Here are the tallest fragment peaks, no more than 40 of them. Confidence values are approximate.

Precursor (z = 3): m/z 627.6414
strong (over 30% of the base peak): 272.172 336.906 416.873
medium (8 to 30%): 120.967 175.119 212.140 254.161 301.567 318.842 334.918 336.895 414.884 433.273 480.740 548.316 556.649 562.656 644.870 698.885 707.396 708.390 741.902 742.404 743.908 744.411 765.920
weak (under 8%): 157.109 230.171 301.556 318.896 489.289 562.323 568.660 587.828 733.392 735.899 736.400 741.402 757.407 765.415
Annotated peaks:
y2 272.172
y1 175.119
b4 708.390
b1 433.273
y2-H2O 254.161
b6^2 489.289
b8-H3PO4^2 587.828
y1-H2O 157.109
Shortlist:
1. (tmtpro)-QSTSLRQS(ph)RT(ph)PR | 0.70
2. (tmtpro)-QS(ph)TSLRQSRT(ph)PR | 0.15
Taxon: Mus musculus | Observed mass: 1879.902 Da

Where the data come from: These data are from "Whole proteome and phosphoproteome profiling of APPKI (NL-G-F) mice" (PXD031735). Sample origin: Mus musculus. Conditions of this sample: material: brain. The proteins underwent trypsin digestion. Recorded with HCD fragmentation (instrument: Q Exactive HF).